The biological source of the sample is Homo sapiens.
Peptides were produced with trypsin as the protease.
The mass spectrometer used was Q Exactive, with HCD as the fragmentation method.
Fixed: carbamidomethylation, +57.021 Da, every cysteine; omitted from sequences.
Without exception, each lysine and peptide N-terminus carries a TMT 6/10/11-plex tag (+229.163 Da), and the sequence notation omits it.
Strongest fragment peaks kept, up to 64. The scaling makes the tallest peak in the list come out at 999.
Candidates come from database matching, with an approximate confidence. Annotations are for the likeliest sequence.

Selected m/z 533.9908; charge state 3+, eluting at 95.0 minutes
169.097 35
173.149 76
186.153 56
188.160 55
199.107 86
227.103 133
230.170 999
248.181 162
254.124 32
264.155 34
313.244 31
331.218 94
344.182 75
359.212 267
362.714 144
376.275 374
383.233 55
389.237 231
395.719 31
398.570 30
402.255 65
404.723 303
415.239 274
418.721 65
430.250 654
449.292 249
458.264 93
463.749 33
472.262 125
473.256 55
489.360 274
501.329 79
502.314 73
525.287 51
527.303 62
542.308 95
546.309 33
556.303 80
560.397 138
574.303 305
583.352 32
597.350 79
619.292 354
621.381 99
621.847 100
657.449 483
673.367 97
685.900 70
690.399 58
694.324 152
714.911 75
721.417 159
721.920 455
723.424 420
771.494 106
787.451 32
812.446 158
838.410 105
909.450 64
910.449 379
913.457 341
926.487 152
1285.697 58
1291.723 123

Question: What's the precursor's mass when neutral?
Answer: First m/z − 1.00728, then × 3: 1598.951 Da.

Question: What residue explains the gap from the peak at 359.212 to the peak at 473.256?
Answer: The step is 114.044; asparagine (N) has residue mass 114.043 and matches it.

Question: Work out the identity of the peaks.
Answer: y1 +K 376.275, y2 +L 489.360, y3 +A 560.397, y4 +P 657.449, y5 +N 771.494, y9 2+ 621.381, b1 +E 359.212, b2 +N 473.256, b3 +T 574.303, b4 +V 673.367, b5 2+ +R 415.239, b6 2+ +N 472.262, b8 2+ +PA 556.303, b5-NH3 812.446, b6-NH3 926.487, b6-NH3 2+ 463.749, a1 331.218, a3 546.309, cleaved tag 230.170

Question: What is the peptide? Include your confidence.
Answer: ENTVRNPALK
Probability: 0.99

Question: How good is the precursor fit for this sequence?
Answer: Error -0.3 ppm vs. calculated m/z 533.9909.

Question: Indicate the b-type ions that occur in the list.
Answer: b1, b2, b3, b4, b5, b6 and b8.

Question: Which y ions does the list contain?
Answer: y1, y2, y3, y4, y5 and y9.